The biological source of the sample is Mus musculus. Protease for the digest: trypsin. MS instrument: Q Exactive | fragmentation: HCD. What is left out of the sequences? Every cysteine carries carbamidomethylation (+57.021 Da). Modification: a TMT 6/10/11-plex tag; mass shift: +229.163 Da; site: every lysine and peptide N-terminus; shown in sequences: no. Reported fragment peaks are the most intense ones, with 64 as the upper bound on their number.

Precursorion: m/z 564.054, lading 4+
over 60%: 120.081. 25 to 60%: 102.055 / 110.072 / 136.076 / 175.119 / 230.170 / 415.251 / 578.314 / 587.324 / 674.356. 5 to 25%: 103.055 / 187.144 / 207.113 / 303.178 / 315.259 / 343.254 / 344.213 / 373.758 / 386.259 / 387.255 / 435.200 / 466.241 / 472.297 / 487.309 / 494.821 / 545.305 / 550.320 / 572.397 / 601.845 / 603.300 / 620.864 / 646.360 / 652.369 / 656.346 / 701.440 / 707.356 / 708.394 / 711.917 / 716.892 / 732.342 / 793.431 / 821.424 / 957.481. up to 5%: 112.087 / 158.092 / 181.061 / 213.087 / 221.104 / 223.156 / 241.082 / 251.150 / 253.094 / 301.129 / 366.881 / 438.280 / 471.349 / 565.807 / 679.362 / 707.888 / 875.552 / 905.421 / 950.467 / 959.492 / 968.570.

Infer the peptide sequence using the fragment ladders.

The precursor at m/z 564.054 with charge 4+ has a neutral mass of 2252.187 Da.

y series, read from the C-terminus, starting from water plus a proton (19.018):
y1 175.119: +156.101 = R
y2 303.178: +128.059 = Q
y3 466.241: +163.063 = Y
y4 603.300: +137.059 = H
y5 732.342: +129.042 = E
How far from the last y ion to MH+? 1520.85 = residues not identified by this step

b ladder, starting at 1.007 for a proton, read from the N-terminus:
b1 343.254: +342.247 = L/I with the terminal +229.16
b2 472.297: +129.043 = E
b3 587.324: +115.027 = D
b4 674.356: +87.032 = S
b5 821.424: +147.068 = F
b6 950.467: +129.043 = E

From b 950.467, y 732.342 and the neutral mass: 571.39 = residues not identified by this step

These singly charged ions give only part of the sequence: LEDSFE<gap 571.39>EHYQR. L = Leu or Ile.

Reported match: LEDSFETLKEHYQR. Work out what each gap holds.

TLK[TMT6plex] weighs 571.390, for the gap of 571.39.
Whole peptide: calculated 2252.184 Da, measured 2252.187.

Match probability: 0.99
Identified fragments: 102.055 = immonium E, 110.072 = immonium H, 112.087 = immonium R-NH3, 120.081 = immonium F, 136.076 = immonium Y, 158.092 = y1-NH3, 175.119 = y1, 230.170 = tag ion, 301.129 = HY internal, 303.178 = y2, 315.259 = a1, 343.254 = b1, 466.241 = y3, 471.349 = LK internal, 472.297 = b2, 487.309 = KE internal, 545.305 = y6^2+, 572.397 = TLK internal, 587.324 = b3, 601.845 = y7^2+, 603.300 = y4, 646.360 = a4, 652.369 = y8^2+, 656.346 = b4-H2O, 674.356 = b4, 701.440 = ETLK internal, 707.888 = y9-H2O^2+, 708.394 = y9-H2O^2+ isotope, 716.892 = y9^2+, 732.342 = y5, 793.431 = a5, 821.424 = b5, 950.467 = b6